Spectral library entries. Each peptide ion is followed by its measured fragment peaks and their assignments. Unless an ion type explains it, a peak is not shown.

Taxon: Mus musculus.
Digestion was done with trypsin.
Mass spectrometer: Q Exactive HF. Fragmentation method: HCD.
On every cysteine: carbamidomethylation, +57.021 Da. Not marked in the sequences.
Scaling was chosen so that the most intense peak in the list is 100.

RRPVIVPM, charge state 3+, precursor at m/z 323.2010
<pre>
247.111 [13] = y2;
255.169 [9] = b4^2;
296.183 [1] = b2-NH3;
311.711 [48] = b5^2;
361.246 [100] = b6^2;
409.771 [1] = b7^2;
492.305 [3] = b4-NH3;
509.332 [2] = b4;
594.420 [3] = a5;
605.389 [5] = b5-NH3;
622.415 [14] = b5
</pre>
Posterior probability: 95%

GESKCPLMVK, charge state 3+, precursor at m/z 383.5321
<pre>
147.113 [100] = y1;
159.077 [100] = a2;
187.071 [42] = b2;
246.182 [63] = y2;
294.183 [16] = y5^2;
342.184 [28] = int. PLM;
371.175 [25] = int. CPL;
376.165 [40] = int. SKC;
377.222 [88] = y3;
490.306 [17] = y4;
502.217 [15] = int. CPLM;
562.230 [52] = b5;
587.359 [62] = y5;
730.370 [15] = y6-NH3;
747.390 [53] = y6
</pre>
Posterior probability: 99%